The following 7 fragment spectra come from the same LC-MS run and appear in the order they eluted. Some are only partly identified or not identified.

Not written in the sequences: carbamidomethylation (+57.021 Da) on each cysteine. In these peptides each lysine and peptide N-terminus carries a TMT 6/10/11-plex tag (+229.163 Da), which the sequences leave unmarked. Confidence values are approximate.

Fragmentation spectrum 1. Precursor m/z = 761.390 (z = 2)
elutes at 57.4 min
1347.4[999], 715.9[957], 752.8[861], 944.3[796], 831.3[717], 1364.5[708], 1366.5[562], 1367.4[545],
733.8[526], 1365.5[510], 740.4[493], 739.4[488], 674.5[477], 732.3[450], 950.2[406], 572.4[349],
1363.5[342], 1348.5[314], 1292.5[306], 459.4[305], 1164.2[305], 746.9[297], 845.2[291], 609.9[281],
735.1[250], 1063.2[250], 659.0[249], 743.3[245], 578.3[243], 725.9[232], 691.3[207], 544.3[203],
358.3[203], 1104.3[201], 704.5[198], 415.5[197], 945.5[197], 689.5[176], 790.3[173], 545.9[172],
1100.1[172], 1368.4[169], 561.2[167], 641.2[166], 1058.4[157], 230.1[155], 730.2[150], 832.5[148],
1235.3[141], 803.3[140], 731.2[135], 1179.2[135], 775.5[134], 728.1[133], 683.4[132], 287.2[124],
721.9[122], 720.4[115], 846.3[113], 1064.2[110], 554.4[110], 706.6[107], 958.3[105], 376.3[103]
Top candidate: GATLCVICQDR (99%)
Elemental formula: C59[13C]4H109N18[15N]O20S2
Fragment assignments:
1347.4[999] (b(10)), 715.9[957] (n/a), 752.8[861] (n/a), 944.3[796] (b(7)), 831.3[717] (b(6)), 1364.5[708] (n/a), 1366.5[562] (n/a), 1367.4[545] (n/a),
733.8[526] (n/a), 1365.5[510] (n/a), 740.4[493] (n/a), 739.4[488] (n/a), 674.5[477] (n/a), 732.3[450] (b(5)), 950.2[406] (y(7)), 572.4[349] (b(4)),
1363.5[342] (n/a), 1348.5[314] (b(10) iso1), 1292.5[306] (n/a), 459.4[305] (n/a), 1164.2[305] (y(9)), 746.9[297] (n/a), 845.2[291] (n/a), 609.9[281] (n/a),
735.1[250] (n/a), 1063.2[250] (y(8)), 659.0[249] (n/a), 743.3[245] (n/a), 578.3[243] (n/a), 725.9[232] (n/a), 691.3[207] (y(5)), 544.3[203] (a(4)),
358.3[203] (b(2)), 1104.3[201] (b(8)), 704.5[198] (n/a), 415.5[197] (n/a), 945.5[197] (b(7) iso1), 689.5[176] (n/a), 790.3[173] (y(6)), 545.9[172] (n/a),
1100.1[172] (n/a), 1368.4[169] (n/a), 561.2[167] (n/a), 641.2[166] (n/a), 1058.4[157] (n/a), 230.1[155] (n/a), 730.2[150] (n/a), 832.5[148] (n/a),
1235.3[141] (y(10)), 803.3[140] (a(6)), 731.2[135] (n/a), 1179.2[135] (n/a), 775.5[134] (n/a), 728.1[133] (n/a), 683.4[132] (n/a), 287.2[124] (b(1)),
721.9[122] (n/a), 720.4[115] (n/a), 846.3[113] (n/a), 1064.2[110] (y(8) iso1), 554.4[110] (b(4)-H2O), 706.6[107] (n/a), 958.3[105] (n/a), 376.3[103] (n/a)

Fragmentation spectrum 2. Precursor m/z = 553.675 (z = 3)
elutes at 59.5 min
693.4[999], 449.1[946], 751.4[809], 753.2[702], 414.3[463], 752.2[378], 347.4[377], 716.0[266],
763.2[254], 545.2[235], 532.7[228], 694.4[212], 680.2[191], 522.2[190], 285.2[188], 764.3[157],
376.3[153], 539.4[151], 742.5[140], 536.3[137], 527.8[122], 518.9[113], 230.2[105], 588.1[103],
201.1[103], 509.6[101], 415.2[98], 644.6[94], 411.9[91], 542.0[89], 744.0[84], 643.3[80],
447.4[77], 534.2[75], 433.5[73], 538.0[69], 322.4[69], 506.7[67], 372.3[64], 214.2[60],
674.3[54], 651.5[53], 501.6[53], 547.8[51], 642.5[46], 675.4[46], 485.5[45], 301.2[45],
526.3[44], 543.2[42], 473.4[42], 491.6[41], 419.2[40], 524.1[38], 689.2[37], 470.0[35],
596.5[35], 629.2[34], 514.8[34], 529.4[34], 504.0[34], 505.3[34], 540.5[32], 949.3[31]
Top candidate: AAIYDKYK (99%)
Elemental formula: C70[13C]12H130N13[15N]3O19; Taxon: Homo sapiens
Fragment assignments:
693.4[999] (n/a), 449.1[946] (y(3)^2), 751.4[809] (n/a), 753.2[702] (n/a), 414.3[463] (n/a), 752.2[378] (n/a), 347.4[377] (n/a), 716.0[266] (n/a),
763.2[254] (b(5)), 545.2[235] (n/a), 532.7[228] (n/a), 694.4[212] (n/a), 680.2[191] (y(7)^2), 522.2[190] (n/a), 285.2[188] (n/a), 764.3[157] (b(5) iso1),
376.3[153] (y(1)), 539.4[151] (y(2)), 742.5[140] (n/a), 536.3[137] (n/a), 527.8[122] (n/a), 518.9[113] (n/a), 230.2[105] (n/a), 588.1[103] (y(5)^2),
201.1[103] (n/a), 509.6[101] (n/a), 415.2[98] (n/a), 644.6[94] (y(6)^2), 411.9[91] (n/a), 542.0[89] (n/a), 744.0[84] (n/a), 643.3[80] (n/a),
447.4[77] (n/a), 534.2[75] (n/a), 433.5[73] (n/a), 538.0[69] (n/a), 322.4[69] (n/a), 506.7[67] (n/a), 372.3[64] (b(2)), 214.2[60] (n/a),
674.3[54] (n/a), 651.5[53] (n/a), 501.6[53] (n/a), 547.8[51] (n/a), 642.5[46] (b(7)^2), 675.4[46] (n/a), 485.5[45] (b(3)), 301.2[45] (b(1)),
526.3[44] (n/a), 543.2[42] (n/a), 473.4[42] (n/a), 491.6[41] (n/a), 419.2[40] (n/a), 524.1[38] (n/a), 689.2[37] (n/a), 470.0[35] (n/a),
596.5[35] (n/a), 629.2[34] (n/a), 514.8[34] (n/a), 529.4[34] (n/a), 504.0[34] (n/a), 505.3[34] (n/a), 540.5[32] (y(2) iso1), 949.3[31] (n/a)

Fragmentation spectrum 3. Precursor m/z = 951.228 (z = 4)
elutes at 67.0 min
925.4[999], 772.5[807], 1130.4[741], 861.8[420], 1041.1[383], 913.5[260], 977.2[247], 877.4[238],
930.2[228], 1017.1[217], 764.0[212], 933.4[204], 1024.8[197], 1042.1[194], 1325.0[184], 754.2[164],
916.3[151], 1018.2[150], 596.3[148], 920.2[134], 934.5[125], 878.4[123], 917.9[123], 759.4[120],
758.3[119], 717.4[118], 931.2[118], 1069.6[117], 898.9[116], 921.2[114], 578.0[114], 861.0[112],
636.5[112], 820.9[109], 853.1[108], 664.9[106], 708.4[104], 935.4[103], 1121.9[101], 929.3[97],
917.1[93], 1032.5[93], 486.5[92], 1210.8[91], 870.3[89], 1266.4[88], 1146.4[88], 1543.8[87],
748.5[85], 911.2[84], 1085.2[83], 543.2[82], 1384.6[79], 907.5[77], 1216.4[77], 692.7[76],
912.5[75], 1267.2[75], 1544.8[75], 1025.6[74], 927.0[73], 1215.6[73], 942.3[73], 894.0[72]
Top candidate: RQTNNQNWGSQPIAQQPLQGGDHSGNYGYK (99%)
Elemental formula: C158[13C]8H251N49[15N]2O52; Taxon: Homo sapiens
Fragment assignments:
925.4[999] (y(15)^2), 772.5[807] (b(11)^2), 1130.4[741] (y(19)^2), 861.8[420] (y(14)^2), 1041.1[383] (b(16)^2), 913.5[260] (n/a), 977.2[247] (b(15)^2 or b(25)^3), 877.4[238] (b(13)^2),
930.2[228] (y(6)), 1017.1[217] (n/a), 764.0[212] (n/a), 933.4[204] (n/a), 1024.8[197] (y(17)^2), 1042.1[194] (n/a), 1325.0[184] (b(22)^2), 754.2[164] (n/a),
916.3[151] (n/a), 1018.2[150] (n/a), 596.3[148] (y(3)), 920.2[134] (n/a), 934.5[125] (n/a), 878.4[123] (n/a), 917.9[123] (n/a), 759.4[120] (y(4)),
758.3[119] (n/a), 717.4[118] (n/a), 931.2[118] (y(6) iso1), 1069.6[117] (b(27)^3), 898.9[116] (n/a), 921.2[114] (n/a), 578.0[114] (n/a), 861.0[112] (n/a),
636.5[112] (b(8)^2), 820.9[109] (b(12)^2), 853.1[108] (n/a), 664.9[106] (b(9)^2), 708.4[104] (b(10)^2), 935.4[103] (n/a), 1121.9[101] (n/a), 929.3[97] (b(23)^3),
917.1[93] (n/a), 1032.5[93] (n/a), 486.5[92] (n/a), 1210.8[91] (n/a), 870.3[89] (n/a), 1266.4[88] (y(22)^2), 1146.4[88] (b(18)^2), 1543.8[87] (b(11)),
748.5[85] (n/a), 911.2[84] (n/a), 1085.2[83] (b(7)), 543.2[82] (b(7)^2), 1384.6[79] (n/a), 907.5[77] (n/a), 1216.4[77] (n/a), 692.7[76] (y(11)^2),
912.5[75] (n/a), 1267.2[75] (n/a), 1544.8[75] (b(11) iso1), 1025.6[74] (n/a), 927.0[73] (n/a), 1215.6[73] (n/a), 942.3[73] (n/a), 894.0[72] (n/a)

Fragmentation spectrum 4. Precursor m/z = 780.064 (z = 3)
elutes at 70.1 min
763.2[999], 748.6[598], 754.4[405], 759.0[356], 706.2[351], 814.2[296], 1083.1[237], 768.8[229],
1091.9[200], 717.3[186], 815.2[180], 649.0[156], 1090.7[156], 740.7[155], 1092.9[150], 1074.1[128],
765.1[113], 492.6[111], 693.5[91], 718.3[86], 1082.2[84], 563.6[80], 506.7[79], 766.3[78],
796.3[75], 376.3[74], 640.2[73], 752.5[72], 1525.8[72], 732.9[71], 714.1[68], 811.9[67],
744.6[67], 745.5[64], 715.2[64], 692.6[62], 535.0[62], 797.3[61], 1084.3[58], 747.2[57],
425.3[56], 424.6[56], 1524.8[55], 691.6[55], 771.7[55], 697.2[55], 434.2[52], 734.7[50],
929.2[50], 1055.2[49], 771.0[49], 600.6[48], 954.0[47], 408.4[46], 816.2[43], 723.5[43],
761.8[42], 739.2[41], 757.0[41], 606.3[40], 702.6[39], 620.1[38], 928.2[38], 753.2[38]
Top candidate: KFNYGGGNNNPPWGSDR (99%)
Elemental formula: C98[13C]8H154N28[15N]2O30; Taxon: Homo sapiens
Fragment assignments:
763.2[999] (b(10)^2), 748.6[598] (n/a), 754.4[405] (n/a), 759.0[356] (n/a), 706.2[351] (b(9)^2), 814.2[296] (y(7)), 1083.1[237] (n/a), 768.8[229] (n/a),
1091.9[200] (n/a), 717.3[186] (y(6)), 815.2[180] (y(7) iso1), 649.0[156] (b(8)^2), 1090.7[156] (n/a), 740.7[155] (n/a), 1092.9[150] (n/a), 1074.1[128] (n/a),
765.1[113] (n/a), 492.6[111] (n/a), 693.5[91] (n/a), 718.3[86] (y(6) iso1), 1082.2[84] (n/a), 563.6[80] (b(6)^2), 506.7[79] (n/a), 766.3[78] (n/a),
796.3[75] (n/a), 376.3[74] (n/a), 640.2[73] (n/a), 752.5[72] (n/a), 1525.8[72] (n/a), 732.9[71] (n/a), 714.1[68] (n/a), 811.9[67] (n/a),
744.6[67] (n/a), 745.5[64] (n/a), 715.2[64] (n/a), 692.6[62] (n/a), 535.0[62] (b(5)^2), 797.3[61] (n/a), 1084.3[58] (n/a), 747.2[57] (n/a),
425.3[56] (n/a), 424.6[56] (n/a), 1524.8[55] (b(10)), 691.6[55] (n/a), 771.7[55] (n/a), 697.2[55] (n/a), 434.2[52] (y(4)), 734.7[50] (n/a),
929.2[50] (n/a), 1055.2[49] (n/a), 771.0[49] (n/a), 600.6[48] (n/a), 954.0[47] (n/a), 408.4[46] (n/a), 816.2[43] (n/a), 723.5[43] (n/a),
761.8[42] (n/a), 739.2[41] (n/a), 757.0[41] (n/a), 606.3[40] (n/a), 702.6[39] (n/a), 620.1[38] (n/a), 928.2[38] (n/a), 753.2[38] (n/a)

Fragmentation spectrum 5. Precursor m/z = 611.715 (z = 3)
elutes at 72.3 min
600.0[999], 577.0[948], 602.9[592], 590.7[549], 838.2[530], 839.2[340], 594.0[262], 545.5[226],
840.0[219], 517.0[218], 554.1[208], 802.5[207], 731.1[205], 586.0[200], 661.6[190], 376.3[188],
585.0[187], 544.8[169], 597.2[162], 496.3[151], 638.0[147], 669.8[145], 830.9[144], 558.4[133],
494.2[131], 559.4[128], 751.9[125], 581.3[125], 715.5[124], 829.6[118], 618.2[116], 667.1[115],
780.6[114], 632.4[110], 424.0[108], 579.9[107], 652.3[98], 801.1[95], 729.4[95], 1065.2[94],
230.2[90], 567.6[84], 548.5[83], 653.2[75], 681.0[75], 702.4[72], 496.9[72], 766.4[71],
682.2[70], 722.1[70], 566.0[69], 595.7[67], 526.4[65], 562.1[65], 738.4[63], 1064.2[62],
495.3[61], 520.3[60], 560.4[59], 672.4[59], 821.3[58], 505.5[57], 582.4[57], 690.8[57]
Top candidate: TVEIEGEKIK (90%)
Elemental formula: C74[13C]12H148N15[15N]3O24; Taxon: Homo sapiens
Fragment assignments:
600.0[999] (n/a), 577.0[948] (n/a), 602.9[592] (n/a), 590.7[549] (n/a), 838.2[530] (n/a), 839.2[340] (n/a), 594.0[262] (n/a), 545.5[226] (n/a),
840.0[219] (n/a), 517.0[218] (y(5)^2), 554.1[208] (n/a), 802.5[207] (n/a), 731.1[205] (n/a), 586.0[200] (n/a), 661.6[190] (n/a), 376.3[188] (y(1)),
585.0[187] (n/a), 544.8[169] (n/a), 597.2[162] (n/a), 496.3[151] (n/a), 638.0[147] (y(7)^2), 669.8[145] (n/a), 830.9[144] (n/a), 558.4[133] (n/a),
494.2[131] (b(7)^2), 559.4[128] (n/a), 751.9[125] (y(9)^2), 581.3[125] (y(6)^2), 715.5[124] (n/a), 829.6[118] (y(3)-NH3), 618.2[116] (n/a), 667.1[115] (n/a),
780.6[114] (n/a), 632.4[110] (n/a), 424.0[108] (y(3)^2), 579.9[107] (n/a), 652.3[98] (n/a), 801.1[95] (n/a), 729.4[95] (b(9)^2), 1065.2[94] (n/a),
230.2[90] (n/a), 567.6[84] (n/a), 548.5[83] (n/a), 653.2[75] (n/a), 681.0[75] (n/a), 702.4[72] (y(8)^2), 496.9[72] (n/a), 766.4[71] (n/a),
682.2[70] (n/a), 722.1[70] (n/a), 566.0[69] (n/a), 595.7[67] (n/a), 526.4[65] (n/a), 562.1[65] (n/a), 738.4[63] (n/a), 1064.2[62] (n/a),
495.3[61] (n/a), 520.3[60] (n/a), 560.4[59] (n/a), 672.4[59] (b(4)), 821.3[58] (n/a), 505.5[57] (n/a), 582.4[57] (n/a), 690.8[57] (n/a)

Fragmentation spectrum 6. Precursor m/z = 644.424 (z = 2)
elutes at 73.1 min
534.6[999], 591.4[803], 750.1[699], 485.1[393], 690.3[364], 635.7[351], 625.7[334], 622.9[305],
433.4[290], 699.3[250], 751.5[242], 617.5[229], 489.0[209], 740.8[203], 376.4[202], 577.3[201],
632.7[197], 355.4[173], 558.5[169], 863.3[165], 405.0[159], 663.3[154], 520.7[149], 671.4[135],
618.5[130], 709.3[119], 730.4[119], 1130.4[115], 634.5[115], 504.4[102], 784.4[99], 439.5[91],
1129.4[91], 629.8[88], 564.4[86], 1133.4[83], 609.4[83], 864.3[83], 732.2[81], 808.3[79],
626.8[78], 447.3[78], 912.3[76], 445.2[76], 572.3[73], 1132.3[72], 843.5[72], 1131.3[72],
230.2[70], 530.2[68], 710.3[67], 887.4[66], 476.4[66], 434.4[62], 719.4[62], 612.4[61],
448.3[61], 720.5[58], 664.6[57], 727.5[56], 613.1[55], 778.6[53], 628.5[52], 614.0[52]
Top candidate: SQLILQK (45%) / SQLLLQK (45%) / none of these (10%)
Fragment assignments (top candidate):
534.6[999] (n/a), 591.4[803] (n/a), 750.1[699] (n/a), 485.1[393] (n/a), 690.3[364] (n/a), 635.7[351] (precursor-H2O^2), 625.7[334] (n/a), 622.9[305] (n/a),
433.4[290] (n/a), 699.3[250] (n/a), 751.5[242] (n/a), 617.5[229] (y(3)), 489.0[209] (n/a), 740.8[203] (n/a), 376.4[202] (y(1)), 577.3[201] (n/a),
632.7[197] (n/a), 355.4[173] (n/a), 558.5[169] (b(3)), 863.3[165] (n/a), 405.0[159] (n/a), 663.3[154] (n/a), 520.7[149] (n/a), 671.4[135] (b(4)),
618.5[130] (n/a), 709.3[119] (n/a), 730.4[119] (y(4)), 1130.4[115] (n/a), 634.5[115] (n/a), 504.4[102] (y(2)), 784.4[99] (b(5)), 439.5[91] (n/a),
1129.4[91] (n/a), 629.8[88] (n/a), 564.4[86] (n/a), 1133.4[83] (n/a), 609.4[83] (n/a), 864.3[83] (n/a), 732.2[81] (n/a), 808.3[79] (n/a),
626.8[78] (n/a), 447.3[78] (n/a), 912.3[76] (n/a), 445.2[76] (b(2)), 572.3[73] (n/a), 1132.3[72] (n/a), 843.5[72] (y(5)), 1131.3[72] (n/a),
230.2[70] (n/a), 530.2[68] (n/a), 710.3[67] (n/a), 887.4[66] (n/a), 476.4[66] (n/a), 434.4[62] (n/a), 719.4[62] (n/a), 612.4[61] (n/a),
448.3[61] (n/a), 720.5[58] (n/a), 664.6[57] (n/a), 727.5[56] (n/a), 613.1[55] (n/a), 778.6[53] (n/a), 628.5[52] (n/a), 614.0[52] (n/a)

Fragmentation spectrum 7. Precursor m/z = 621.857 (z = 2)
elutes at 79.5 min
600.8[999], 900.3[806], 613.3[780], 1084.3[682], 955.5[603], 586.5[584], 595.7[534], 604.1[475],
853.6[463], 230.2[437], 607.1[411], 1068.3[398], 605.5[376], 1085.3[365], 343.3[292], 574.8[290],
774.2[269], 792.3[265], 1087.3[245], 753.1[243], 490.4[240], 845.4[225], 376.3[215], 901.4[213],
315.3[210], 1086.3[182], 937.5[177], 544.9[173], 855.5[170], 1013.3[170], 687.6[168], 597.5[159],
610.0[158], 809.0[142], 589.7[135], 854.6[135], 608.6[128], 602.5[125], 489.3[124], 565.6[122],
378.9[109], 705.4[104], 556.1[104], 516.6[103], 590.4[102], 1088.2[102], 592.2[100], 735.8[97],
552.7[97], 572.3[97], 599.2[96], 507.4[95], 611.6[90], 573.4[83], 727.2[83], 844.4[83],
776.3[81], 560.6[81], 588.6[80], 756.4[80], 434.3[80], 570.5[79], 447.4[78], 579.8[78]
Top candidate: IFQSSYIR (98%)
Elemental formula: C55[13C]4H92N13[15N]O15; Taxon: Homo sapiens
Fragment assignments:
600.8[999] (n/a), 900.3[806] (y(7)), 613.3[780] (n/a), 1084.3[682] (n/a), 955.5[603] (b(6)), 586.5[584] (n/a), 595.7[534] (n/a), 604.1[475] (n/a),
853.6[463] (n/a), 230.2[437] (n/a), 607.1[411] (n/a), 1068.3[398] (b(7)), 605.5[376] (n/a), 1085.3[365] (n/a), 343.3[292] (b(1)), 574.8[290] (n/a),
774.2[269] (n/a), 792.3[265] (b(5)), 1087.3[245] (n/a), 753.1[243] (y(6)), 490.4[240] (b(2)), 845.4[225] (n/a), 376.3[215] (n/a), 901.4[213] (y(7) iso1),
315.3[210] (a(1)), 1086.3[182] (n/a), 937.5[177] (b(6)-H2O), 544.9[173] (n/a), 855.5[170] (n/a), 1013.3[170] (n/a), 687.6[168] (n/a), 597.5[159] (n/a),
610.0[158] (n/a), 809.0[142] (n/a), 589.7[135] (n/a), 854.6[135] (n/a), 608.6[128] (n/a), 602.5[125] (n/a), 489.3[124] (n/a), 565.6[122] (n/a),
378.9[109] (n/a), 705.4[104] (b(4)), 556.1[104] (n/a), 516.6[103] (n/a), 590.4[102] (a(3)), 1088.2[102] (n/a), 592.2[100] (n/a), 735.8[97] (n/a),
552.7[97] (n/a), 572.3[97] (n/a), 599.2[96] (n/a), 507.4[95] (n/a), 611.6[90] (n/a), 573.4[83] (n/a), 727.2[83] (n/a), 844.4[83] (n/a),
776.3[81] (n/a), 560.6[81] (n/a), 588.6[80] (n/a), 756.4[80] (n/a), 434.3[80] (y(3)-NH3), 570.5[79] (n/a), 447.4[78] (n/a), 579.8[78] (n/a)

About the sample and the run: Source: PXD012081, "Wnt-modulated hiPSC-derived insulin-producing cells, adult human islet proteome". organism=Homo sapiens. The sample: run type: fraction series; material: hiPSC-derived pancreatic endocrine cells and adult pancreatic islets (mixed in TMT pool); extract: basic pH reversed-phase peptide fraction. The sample was digested using trypsin. The instrument in this experiment was Orbitrap Fusion; ions were fragmented by CID. Fragment m/z values are accurate only to about 0.5.